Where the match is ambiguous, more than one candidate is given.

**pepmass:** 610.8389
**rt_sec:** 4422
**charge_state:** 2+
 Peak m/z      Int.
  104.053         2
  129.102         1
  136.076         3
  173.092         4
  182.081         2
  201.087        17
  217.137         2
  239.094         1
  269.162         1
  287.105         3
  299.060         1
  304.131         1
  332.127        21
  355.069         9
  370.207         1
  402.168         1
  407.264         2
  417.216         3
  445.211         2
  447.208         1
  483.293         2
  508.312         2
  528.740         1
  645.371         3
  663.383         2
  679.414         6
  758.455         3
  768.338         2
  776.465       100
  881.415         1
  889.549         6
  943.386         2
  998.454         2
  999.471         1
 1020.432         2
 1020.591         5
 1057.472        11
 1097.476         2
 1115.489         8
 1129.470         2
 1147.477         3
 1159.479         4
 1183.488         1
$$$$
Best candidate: AEMLPPVLTHL
Probability: 99%
Modifications: none
Formula: C56H93N13O15S
Precursor mass error: -0.2 ppm
Share of listed intensity explained: 72%
Bond coverage: 7 of 10
Source protein: Protein NDRG3 (NDRG3, Q9UGV2)
Position in protein: 117-127
Taxon: Homo sapiens
Observed mass: 1219.663 Da
Order not fixed by the main ion series: A1-E2, P6-V7, H10-L11
Peak labels:
776.465	y_7
332.127	b_3
201.087	b_2
889.549	y_8
679.414	y_6
1020.591	y_9
173.092	a_2
417.216	a_4
758.455	y_7-H2O
645.371	int(PPVLTH)
445.211	b_4
508.312	int(PPVLT)
104.053	Imm-M
407.264	int(LPPV)
483.293	y_4
370.207	y_3
269.162	y_2
304.131	a_3

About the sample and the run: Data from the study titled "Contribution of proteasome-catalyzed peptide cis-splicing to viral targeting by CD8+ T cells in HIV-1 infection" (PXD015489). Species: Homo sapiens. The sample: strain: C8166; material: T cell line cells; treatment: uninfected; extract: HLA class I-bound peptides (W6/32 immunoprecipitation). A protease was not used on the sample before the peptides were measured. Recorded on Orbitrap Fusion Lumos.